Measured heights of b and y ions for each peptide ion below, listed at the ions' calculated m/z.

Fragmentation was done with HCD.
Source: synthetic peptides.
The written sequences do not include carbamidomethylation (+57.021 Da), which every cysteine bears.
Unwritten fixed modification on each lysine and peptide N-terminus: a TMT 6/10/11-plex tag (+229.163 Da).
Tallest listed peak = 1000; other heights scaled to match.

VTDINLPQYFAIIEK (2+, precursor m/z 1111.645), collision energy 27
- 329.239	210 <b1>
- 376.276	260 <y1>
- 430.286	70 <b2>
- 505.318	210 <y2>
- 545.313	540 <b3>
- 618.402	240 <y3>
- 658.397	250 <b4>
- 669.387	20 <y9++>
- 731.486	100 <y4>
- 772.440	310 <b5>
- 802.524	130 <y5>
- 885.524	1000 <b6>
- 949.592	90 <y6>
- 1273.699	40 <b9>
- 1337.767	530 <y9>
- 1420.767	30 <b10>
- 1450.851	60 <y10>
- 1491.804	30 <b11>
- 1564.894	70 <y11>
- 1604.889	30 <b12>
- 1677.978	80 <y12>
- 1717.973	20 <b13>
- 1894.052	20 <y14>

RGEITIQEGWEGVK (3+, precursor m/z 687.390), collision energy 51
- 193.639	65 <b1++>
- 222.150	78 <b2++>
- 286.671	1000 <b3++>
- 343.213	104 <b4++>
- 376.276	987 <y1>
- 386.271	247 <b1>
- 393.737	286 <b5++>
- 443.293	143 <b2>
- 450.279	65 <b6++>
- 475.344	143 <y2>
- 514.309	39 <b7++>
- 532.366	520 <y3>
- 572.335	532 <b3>
- 661.408	208 <y4>
- 685.419	130 <b4>
- 786.467	221 <b5>
- 899.551	78 <b6>
- 1156.652	39 <b8>

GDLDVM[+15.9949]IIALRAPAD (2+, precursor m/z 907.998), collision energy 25
- 302.135	190 <y3>
- 373.172	60 <y4>
- 402.219	560 <b2>
- 515.303	100 <b3>
- 529.273	160 <y5>
- 630.330	1000 <b4>
- 642.357	100 <y6>
- 713.394	190 <y7>
- 721.916	460 <b11++>
- 757.434	480 <b12++>
- 841.479	530 <b14++>
- 939.562	100 <y9>
- 989.518	100 <b7>
- 1102.602	160 <b8>
- 1185.666	500 <y11>
- 1413.777	190 <y13>

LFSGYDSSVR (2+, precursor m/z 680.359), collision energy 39
- 175.119	570 <y1>
- 274.187	60 <y2>
- 343.254	450 <b1>
- 361.219	50 <y3>
- 448.251	1000 <y4>
- 490.323	180 <b2>
- 563.278	30 <y5>
- 577.355	100 <b3>
- 634.376	180 <b4>
- 726.342	10 <y6>
- 783.363	50 <y7>
- 797.440	80 <b5>
- 870.395	110 <y8>
- 912.466	260 <b6>
- 999.498	60 <b7>
- 1017.464	170 <y9>
- 1086.531	60 <b8>
- 1185.599	40 <b9>

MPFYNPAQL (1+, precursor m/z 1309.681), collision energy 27
- 260.160	20 <y2>
- 361.211	310 <b1>
- 428.250	160 <y4>
- 458.263	30 <b2>
- 542.293	50 <y5>
- 605.332	160 <b3>
- 705.357	10 <y6>
- 768.395	360 <b4>
- 882.438	1000 <b5>
- 949.478	440 <y8>
- 979.491	50 <b6>
- 1050.528	160 <b7>
- 1178.587	250 <b8>

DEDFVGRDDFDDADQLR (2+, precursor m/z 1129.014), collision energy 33
- 175.119	480 <y1>
- 288.203	70 <y2>
- 345.197	170 <b1>
- 416.262	1000 <y3>
- 474.240	90 <b2>
- 531.289	50 <y4>
- 582.280	20 <b8++>
- 589.267	510 <b3>
- 602.326	800 <y5>
- 639.794	70 <b9++>
- 683.305	10 <y11++>
- 711.816	20 <y12++>
- 717.353	540 <y6>
- 736.335	200 <b4>
- 761.350	20 <y13++>
- 770.841	100 <b11++>
- 828.355	120 <b12++>
- 832.380	50 <y7>
- 834.884	370 <y14++>
- 835.404	470 <b5>
- 863.873	10 <b13++>
- 892.425	120 <b6>
- 921.387	170 <b14++>
- 956.919	290 <y16++>
- 979.448	330 <y8>
- 985.416	80 <b15++>
- 1041.958	70 <b16++>
- 1048.526	60 <b7>
- 1094.475	190 <y9>
- 1163.553	150 <b8>
- 1209.502	90 <y10>
- 1278.580	230 <b9>
- 1425.648	10 <b10>
- 1540.675	160 <b11>
- 1655.702	150 <b12>
- 1668.761	20 <y14>
- 1726.739	10 <b13>
- 1841.766	110 <b14>

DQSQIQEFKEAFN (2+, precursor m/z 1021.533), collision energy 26
- 345.197	1000 <b1>
- 473.256	95 <b2>
- 560.288	24 <b3>
- 688.346	48 <b4>
- 781.933	190 <b9++>
- 801.430	71 <b5>
- 837.467	48 <y5>
- 846.454	238 <b10++>
- 881.972	286 <b11++>
- 929.489	24 <b6>
- 955.507	571 <b12++>
- 984.535	71 <y6>
- 1058.532	71 <b7>
- 1113.578	24 <y7>
- 1205.600	24 <b8>
- 1241.636	24 <y8>
- 1697.870	71 <y12>

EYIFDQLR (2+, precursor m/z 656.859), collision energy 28
- 175.119	310 <y1>
- 288.203	20 <y2>
- 359.213	230 <b1>
- 416.262	1000 <y3>
- 522.276	110 <b2>
- 635.360	210 <b3>
- 678.357	90 <y5>
- 782.429	120 <b4>
- 791.441	60 <y6>
- 897.456	810 <b5>
- 954.504	170 <y7>
- 1025.514	190 <b6>
- 1138.598	110 <b7>